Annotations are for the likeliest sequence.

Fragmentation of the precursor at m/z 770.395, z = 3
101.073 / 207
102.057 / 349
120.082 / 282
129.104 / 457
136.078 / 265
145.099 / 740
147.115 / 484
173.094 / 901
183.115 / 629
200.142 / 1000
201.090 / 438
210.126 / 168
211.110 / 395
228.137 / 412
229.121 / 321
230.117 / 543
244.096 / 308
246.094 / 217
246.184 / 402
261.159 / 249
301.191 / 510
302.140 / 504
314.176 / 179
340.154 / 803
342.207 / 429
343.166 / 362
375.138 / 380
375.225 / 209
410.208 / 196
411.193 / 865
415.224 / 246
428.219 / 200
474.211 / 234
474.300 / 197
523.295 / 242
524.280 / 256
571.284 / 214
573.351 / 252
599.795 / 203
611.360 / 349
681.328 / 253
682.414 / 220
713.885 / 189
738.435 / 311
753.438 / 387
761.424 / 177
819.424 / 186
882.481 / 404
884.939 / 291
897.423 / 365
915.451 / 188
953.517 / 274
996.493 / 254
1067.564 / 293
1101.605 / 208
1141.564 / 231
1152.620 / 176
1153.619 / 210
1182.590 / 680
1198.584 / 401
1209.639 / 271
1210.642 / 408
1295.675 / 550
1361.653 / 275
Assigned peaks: y1+ +K 147.115, y2+ +V 246.184, y3+ +E 375.225, y4+ +V 474.300, y5+ +H 611.360, y7+ +AA 753.438, y8+ +E 882.481, y9+ +A 953.517, y10+ +N 1067.564, y11+ +D 1182.590, y12+ +I 1295.675, y15++ +NEV 819.424, y16++ +M 884.939, b2+ +QV 228.137, b4+ +EA 428.219, y1-H2O+ 129.104, b2-H2O+ 210.126, b2-NH3+ 211.110, b3-NH3+ 340.154, b4-H2O+ 410.208, b4-NH3+ 411.193, b5-H2O+ 523.295, b5-NH3+ 524.280, b8-H2O+ 897.423, b9-H2O+ 996.493, a1+ 101.073, a2+ 200.142, int(EA-CO) 173.094, int(EA) 201.090, int(VE) 229.121, int(NE) 244.096, int(MN) 246.094, int(EAI) 314.176, int(EVI) 342.207, int(NEV) 343.166, int(MNE) 375.138, int(MNEV) 474.211, imm. E 102.057
Assignment: QVEAIMNEVIDNAEAAHVEVK
Assignment confidence: confident
Modified residues: none
Chemical formula: C98H161N27O35S
Intensity explained: 64%
Bonds covered: 15 of 20
From protein: Ribosomal silencing factor RsfS (rsfS, A0AAW9KDD1)
Residues: 49-69
Taxon: Carnobacterium maltaromaticum
Residues whose order the peaks leave open: Q1-V2, E3-A4, N7-V9

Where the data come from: Experimental condition: material: bacterial cells; medium: meat simulation medium; time: exponential growth phase. The sample was digested using trypsin. How were the spectra acquired? On Q Exactive HF-X, using HCD.